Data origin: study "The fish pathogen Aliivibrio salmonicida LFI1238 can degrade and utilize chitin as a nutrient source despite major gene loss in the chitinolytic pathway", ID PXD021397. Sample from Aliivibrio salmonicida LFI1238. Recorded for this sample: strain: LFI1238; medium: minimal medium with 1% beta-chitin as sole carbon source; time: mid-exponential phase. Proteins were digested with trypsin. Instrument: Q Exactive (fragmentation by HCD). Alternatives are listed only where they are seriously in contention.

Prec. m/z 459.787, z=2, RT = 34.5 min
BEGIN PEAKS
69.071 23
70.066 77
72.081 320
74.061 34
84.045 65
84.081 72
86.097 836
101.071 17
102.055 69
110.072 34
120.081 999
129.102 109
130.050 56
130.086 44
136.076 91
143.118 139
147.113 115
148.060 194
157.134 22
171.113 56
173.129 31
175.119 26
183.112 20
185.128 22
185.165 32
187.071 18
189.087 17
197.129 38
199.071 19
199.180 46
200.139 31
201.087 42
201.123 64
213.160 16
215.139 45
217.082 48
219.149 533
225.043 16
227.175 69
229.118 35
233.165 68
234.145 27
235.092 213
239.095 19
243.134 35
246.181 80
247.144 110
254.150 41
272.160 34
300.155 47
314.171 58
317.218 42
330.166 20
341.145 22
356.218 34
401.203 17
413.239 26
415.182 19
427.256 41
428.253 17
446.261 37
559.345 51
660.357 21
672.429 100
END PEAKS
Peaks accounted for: 147.113 -> y1 +K, 246.181 -> y2 +V, 317.218 -> y3 +A, 446.261 -> y4 +E, 559.345 -> y5 +L, 672.429 -> y6 +I, 247.144 -> b2 +FV, 129.102 -> y1-H2O, 130.086 -> y1-NH3, 428.253 -> y4-H2O, 219.149 -> a2, 143.118 -> AV-CO internal, 171.113 -> AV internal, 185.165 -> VI-CO internal, 199.180 -> IL-CO internal, 201.087 -> EA internal, 213.160 -> VI internal, 215.139 -> LE-CO internal, 227.175 -> IL internal, 243.134 -> LE internal, 300.155 -> EAV internal, 314.171 -> LEA internal, 356.218 -> ILE internal, 413.239 -> LEAV internal, 427.256 -> ILEA internal, 72.081 -> Imm-V, 84.045 -> Imm-E-H2O, 84.081 -> Imm-K-NH3, 86.097 -> Imm-L/I, 102.055 -> Imm-E, 120.081 -> Imm-F
Hits:
  FVILEAVK	99%
Molecular formula: C45H75N9O11 | Monoisotopic mass: 917.5586 Da | Intensity explained: 75% | Bonds covered: 6 of 7 | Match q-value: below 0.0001 | Protein match: Ribosomal RNA large subunit methyltransferase G (rlmG, B6EIC1) | Species: Aliivibrio salmonicida | Neutral mass: 917.559 Da | Stretches of unproven order: F1-V2